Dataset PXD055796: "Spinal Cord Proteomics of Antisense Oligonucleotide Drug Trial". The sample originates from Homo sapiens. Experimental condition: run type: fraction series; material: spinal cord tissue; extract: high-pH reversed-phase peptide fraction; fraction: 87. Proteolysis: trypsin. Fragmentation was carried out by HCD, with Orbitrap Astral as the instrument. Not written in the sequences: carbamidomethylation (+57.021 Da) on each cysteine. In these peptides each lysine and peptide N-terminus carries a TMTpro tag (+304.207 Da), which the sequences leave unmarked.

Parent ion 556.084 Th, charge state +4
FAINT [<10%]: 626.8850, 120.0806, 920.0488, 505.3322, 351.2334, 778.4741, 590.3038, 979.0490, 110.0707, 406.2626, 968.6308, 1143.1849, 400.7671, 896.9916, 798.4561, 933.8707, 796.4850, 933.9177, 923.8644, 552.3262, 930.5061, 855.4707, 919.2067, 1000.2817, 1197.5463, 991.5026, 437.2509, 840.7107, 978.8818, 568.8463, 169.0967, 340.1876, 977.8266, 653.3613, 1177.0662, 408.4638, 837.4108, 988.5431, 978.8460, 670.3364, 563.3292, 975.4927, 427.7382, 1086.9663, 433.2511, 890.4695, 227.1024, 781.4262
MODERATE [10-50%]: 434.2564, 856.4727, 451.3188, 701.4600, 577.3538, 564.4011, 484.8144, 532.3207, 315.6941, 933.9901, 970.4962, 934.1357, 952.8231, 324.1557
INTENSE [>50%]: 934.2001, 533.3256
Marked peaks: 451.3188 y1, 564.4011 y2, 701.4600 y3, 351.2334 y3²⁺, 400.7671 y4²⁺, 968.6308 y6, 484.8144 y6²⁺, 577.3538 y8²⁺, 626.8850 y9²⁺, 796.4850 y12²⁺, 434.2564 b1, 533.3256 b2, 856.4727 b5, 568.8463 y8-NH3²⁺, 406.2626 a1, 505.3322 a2, 169.0967 int. PA, 227.1024 int. PE, 324.1557 int. PPE, 340.1876 int. PEL, 110.0707 immonium H
Peptide candidates: {"EVPPELVGQPAVHLK": "confident"}
Molecular formula: C90[13C]14H171N21[15N]4O27
Explained intensity: 48%
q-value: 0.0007
From protein: Calpain-1 catalytic subunit (CAPN1, P07384)
Measured neutral mass: 2220.307 Da
Residues whose order the peaks leave open: P4-E5, G8-Q9, P10-A11